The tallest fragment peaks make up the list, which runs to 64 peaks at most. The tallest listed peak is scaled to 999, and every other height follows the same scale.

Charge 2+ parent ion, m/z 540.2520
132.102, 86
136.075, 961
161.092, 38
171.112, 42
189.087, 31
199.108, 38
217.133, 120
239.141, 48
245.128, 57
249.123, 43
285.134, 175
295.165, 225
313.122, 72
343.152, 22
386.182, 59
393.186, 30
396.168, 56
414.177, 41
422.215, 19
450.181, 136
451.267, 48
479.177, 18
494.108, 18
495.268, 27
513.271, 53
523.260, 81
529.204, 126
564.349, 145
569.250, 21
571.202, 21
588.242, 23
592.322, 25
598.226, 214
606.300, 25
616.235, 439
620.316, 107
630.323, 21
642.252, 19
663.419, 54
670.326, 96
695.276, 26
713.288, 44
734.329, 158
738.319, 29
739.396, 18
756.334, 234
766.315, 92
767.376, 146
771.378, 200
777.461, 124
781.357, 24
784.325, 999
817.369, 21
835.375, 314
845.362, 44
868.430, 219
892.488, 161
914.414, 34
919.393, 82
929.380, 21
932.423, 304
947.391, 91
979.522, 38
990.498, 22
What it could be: {"FPTGNIHM[+15.9949]F": 0.99}
Chemical formula: C50H70N12O13S | Mass error: -1.1 ppm | Bonds covered: 6 of 8 | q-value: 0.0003
Peak identities:
132.102, 86 = unknown
136.075, 961 = unknown
161.092, 38 = unknown
171.112, 42 = unknown
189.087, 31 = unknown
199.108, 38 = unknown
217.133, 120 = a2
239.141, 48 = unknown
245.128, 57 = b2
249.123, 43 = y2-CH4SO
285.134, 175 = unknown
295.165, 225 = unknown
313.122, 72 = y2
343.152, 22 = unknown
386.182, 59 = y3-CH4SO
393.186, 30 = unknown
396.168, 56 = unknown
414.177, 41 = unknown
422.215, 19 = unknown
450.181, 136 = y3
451.267, 48 = unknown
479.177, 18 = unknown
494.108, 18 = unknown
495.268, 27 = unknown
513.271, 53 = unknown
523.260, 81 = unknown
529.204, 126 = unknown
564.349, 145 = unknown
569.250, 21 = unknown
571.202, 21 = unknown
588.242, 23 = unknown
592.322, 25 = unknown
598.226, 214 = unknown
606.300, 25 = unknown
616.235, 439 = unknown
620.316, 107 = unknown
630.323, 21 = b6
642.252, 19 = unknown
663.419, 54 = unknown
670.326, 96 = y6-CH4SO
695.276, 26 = unknown
713.288, 44 = unknown
734.329, 158 = y6
738.319, 29 = unknown
739.396, 18 = unknown
756.334, 234 = unknown
766.315, 92 = unknown
767.376, 146 = b7
771.378, 200 = y7-CH4SO
777.461, 124 = unknown
781.357, 24 = unknown
784.325, 999 = unknown
817.369, 21 = y7-H2O
835.375, 314 = y7
845.362, 44 = unknown
868.430, 219 = y8-CH4SO
892.488, 161 = unknown
914.414, 34 = b8
919.393, 82 = unknown
929.380, 21 = unknown
932.423, 304 = y8
947.391, 91 = unknown
979.522, 38 = unknown
990.498, 22 = unknown
Another precursor seems to contribute: TSDNVIRIY, 2+, precursor 540.79. Ions: b2 = 189.087, y2 = 295.165, y3 = 451.267, y4 = 564.349, y5 = 663.419, y6 = 777.461, y7 = 892.488, y8 = 979.522

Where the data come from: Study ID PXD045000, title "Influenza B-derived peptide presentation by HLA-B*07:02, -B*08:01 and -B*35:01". Sample organism: Homo sapiens. Conditions of this sample: strain: C1R.B*35:01; material: B-lymphoblastoid cells; genotype: transfected with HLA-B*35:01; treatment: uninfected; extract: HLA class I peptides immunopurified with W6/32 antibody; fraction: pool 8. The peptides under study were measured in the absence of a protease digestion step. MS instrument: Q Exactive.